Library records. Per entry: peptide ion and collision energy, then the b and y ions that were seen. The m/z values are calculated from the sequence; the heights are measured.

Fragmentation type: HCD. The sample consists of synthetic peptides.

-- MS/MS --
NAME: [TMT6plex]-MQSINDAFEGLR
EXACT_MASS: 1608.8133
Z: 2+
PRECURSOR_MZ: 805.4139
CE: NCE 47
175.119[100] y1
345.224[63] y3
361.211[60] b1
489.269[46] b2
576.301[45] b3
692.373[38] y6
918.455[28] b6
689.385[12] b4
288.203[7] y2
989.492[7] b7
474.267[6] y4
803.428[6] b5
621.336[3] y5
807.400[3] y7
921.442[2] y8
1121.559[2] y10
1136.561[1] b8

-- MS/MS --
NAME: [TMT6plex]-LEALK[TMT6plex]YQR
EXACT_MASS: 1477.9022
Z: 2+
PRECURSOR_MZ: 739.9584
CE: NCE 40
472.297[100] b2
175.119[99] y1
543.334[69] b3
343.254[68] b1
656.418[62] b4
1007.620[59] y6
1136.662[56] y7
507.342[35] b5²⁺
823.499[29] y4
652.903[27] b7²⁺
303.178[24] y2
466.241[19] y3
936.583[18] y5
1013.676[18] b5
568.835[6] y7²⁺

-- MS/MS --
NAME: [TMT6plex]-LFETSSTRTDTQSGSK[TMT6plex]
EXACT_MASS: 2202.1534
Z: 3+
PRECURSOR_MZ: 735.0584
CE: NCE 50
343.254[100] b1
619.365[66] b3
376.276[64] y1
490.323[55] b2
607.361[36] y4
520.329[27] y3
720.413[27] b4
463.308[22] y2
807.445[19] b5
836.468[14] y6
735.420[12] y5
951.494[10] y7
894.477[9] b6
995.525[8] b7
1052.542[5] y8

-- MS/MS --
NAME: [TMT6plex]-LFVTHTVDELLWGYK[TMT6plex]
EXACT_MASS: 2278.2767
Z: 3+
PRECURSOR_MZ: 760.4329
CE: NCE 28
692.887[100] b10²⁺
596.361[93] y3
636.345[81] b9²⁺
782.440[76] y4
749.429[59] b11²⁺
571.824[25] b8²⁺
539.339[22] y2
895.524[22] y5
376.276[20] y1
464.776[15] b6²⁺
870.980[8] b13²⁺
514.311[7] b7²⁺
842.469[7] b12²⁺
414.252[6] b5²⁺
690.439[5] b4
1008.608[4] y6
626.842[3] y8²⁺
827.498[3] b5
1252.677[3] y8
343.254[2] b1
589.391[2] b3
1137.651[2] y7
391.724[1] y4²⁺
1497.851[1] b11